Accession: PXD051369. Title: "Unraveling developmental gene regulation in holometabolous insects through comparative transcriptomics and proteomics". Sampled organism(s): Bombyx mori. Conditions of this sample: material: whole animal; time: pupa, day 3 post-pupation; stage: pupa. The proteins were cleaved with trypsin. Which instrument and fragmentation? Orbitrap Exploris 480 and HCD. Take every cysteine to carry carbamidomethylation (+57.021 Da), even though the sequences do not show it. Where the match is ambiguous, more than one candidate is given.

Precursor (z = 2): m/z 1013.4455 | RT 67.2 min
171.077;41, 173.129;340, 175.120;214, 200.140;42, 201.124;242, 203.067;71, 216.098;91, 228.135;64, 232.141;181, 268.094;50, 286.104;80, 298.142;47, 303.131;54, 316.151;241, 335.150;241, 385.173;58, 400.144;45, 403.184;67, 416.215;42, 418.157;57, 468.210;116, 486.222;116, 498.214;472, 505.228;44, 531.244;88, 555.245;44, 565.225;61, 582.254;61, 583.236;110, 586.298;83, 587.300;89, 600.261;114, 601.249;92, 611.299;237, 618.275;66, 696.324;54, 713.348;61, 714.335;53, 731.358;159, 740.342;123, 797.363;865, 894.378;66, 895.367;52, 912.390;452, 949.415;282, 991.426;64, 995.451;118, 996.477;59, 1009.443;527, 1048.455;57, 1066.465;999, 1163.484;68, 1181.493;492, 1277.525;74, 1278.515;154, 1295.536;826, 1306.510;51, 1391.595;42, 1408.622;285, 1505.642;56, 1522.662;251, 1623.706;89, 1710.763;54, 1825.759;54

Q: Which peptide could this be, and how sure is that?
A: SLDSTNLNDGPN[Deamidated]GEIYCR [firm, 98%]

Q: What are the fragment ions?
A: {"a2": 173.129, "y1": 175.120, "internal-NL-CO": 200.140, "b2": 201.124, "internal-DS": 203.067, "internal-TN": 216.098, "internal-NL": 228.135, "b3-H2O": 298.142, "internal-STN": 303.131, "b3": 316.151, "y2": 335.150, "b4-H2O": 385.173, "b4": 403.184, "internal-STNL": 416.215, "internal-DSTN": 418.157, "b5-H2O": 486.222, "y3": 498.214, "b6-H2O": 600.261, "b6-NH3": 601.249, "y4": 611.299, "b6": 618.275, "b7-H2O": 713.348, "b7-NH3": 714.335, "b7": 731.358, "y5": 740.342, "y6": 797.363, "y7-H2O": 894.378, "y7-NH3": 895.367, "y7": 912.390, "y8-H2O": 991.426, "y8": 1009.443, "y9-H2O": 1048.455, "y9": 1066.465, "y10-H2O": 1163.484, "y10": 1181.493, "y11-H2O": 1277.525, "y11-NH3": 1278.515, "y11": 1295.536, "y12-NH3": 1391.595, "y12": 1408.622, "y13-NH3": 1505.642, "y13": 1522.662, "y14": 1623.706, "y16": 1825.759}

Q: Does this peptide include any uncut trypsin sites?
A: It has none.

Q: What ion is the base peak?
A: The annotation at m/z 1066.465 is y9, which stands for the last 9 residues (GPNGEIYCR), charge 1+.

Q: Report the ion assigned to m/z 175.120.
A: m/z 175.120 corresponds to y1, i.e. the last residue (R), charge 1+.

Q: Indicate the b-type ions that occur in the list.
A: b2, b3, b4, b6 and b7.